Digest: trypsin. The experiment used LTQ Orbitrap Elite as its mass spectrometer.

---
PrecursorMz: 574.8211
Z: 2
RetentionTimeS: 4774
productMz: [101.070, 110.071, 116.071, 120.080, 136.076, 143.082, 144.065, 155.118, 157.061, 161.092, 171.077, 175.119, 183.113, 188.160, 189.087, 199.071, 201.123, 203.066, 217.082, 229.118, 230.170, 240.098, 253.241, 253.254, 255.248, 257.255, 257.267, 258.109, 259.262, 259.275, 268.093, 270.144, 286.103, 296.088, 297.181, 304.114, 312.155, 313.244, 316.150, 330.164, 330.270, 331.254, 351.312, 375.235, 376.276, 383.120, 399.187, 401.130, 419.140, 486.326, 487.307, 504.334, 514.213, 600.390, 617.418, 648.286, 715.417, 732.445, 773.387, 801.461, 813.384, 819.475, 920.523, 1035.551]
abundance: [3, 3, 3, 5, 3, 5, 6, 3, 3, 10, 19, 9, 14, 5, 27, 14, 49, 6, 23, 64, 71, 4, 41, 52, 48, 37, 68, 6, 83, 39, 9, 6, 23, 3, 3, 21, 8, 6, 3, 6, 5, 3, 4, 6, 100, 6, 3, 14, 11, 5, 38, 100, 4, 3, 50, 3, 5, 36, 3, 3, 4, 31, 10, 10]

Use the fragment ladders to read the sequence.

The precursor has m/z 574.8211 and charge 2+, which gives a neutral mass of 1147.628 Da.

y series, C-terminal residue first, counted from water plus a proton (19.018):
y1 376.276: +357.258 = K(+229.16)
y2 504.334: +128.058 = Q
y3 617.418: +113.084 = L/I
y4 732.445: +115.027 = D
y5 819.475: +87.030 = S
y6 920.523: +101.048 = T
y7 1035.551: +115.028 = D
Step from the last y ion to MH+: 113.08 = L/I

b ions in order from the N-terminus, measured from a proton (1.007):
b2 229.118: +228.111 = a gap that could be D + L/I, or E + V, or M + P
b3 330.164: +101.046 = T

The matching sequence is IDTSDLQK(+229.16), which has a calculated mass of 1147.629 Da. The mass differences alone cannot distinguish L from I.

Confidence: confident
Fragment assignments: 376.28 [y1], 504.33 [y2], 617.42 [y3], 732.45 [y4], 819.48 [y5], 920.52 [y6], 1035.55 [y7], 229.12 [b2], 330.16 [b3], 486.33 [y2-18], 487.31 [y2-17], 600.39 [y3-17], 715.42 [y4-17], 801.46 [y5-18], 312.16 [b3-18], 399.19 [b4-18], 514.21 [b5-18], 201.12 [a2], 161.09 [TS-28 internal], 171.08 [TS-18 internal], 189.09 [TS internal], 199.07 [DT-18 internal], 203.07 [SD internal], 217.08 [DT internal], 286.10 [DTS-18 internal], 304.11 [DTS internal], 316.15 [SDL internal], 419.14 [DTSD internal], 101.07 [immonium Q], 230.17 [intact tag]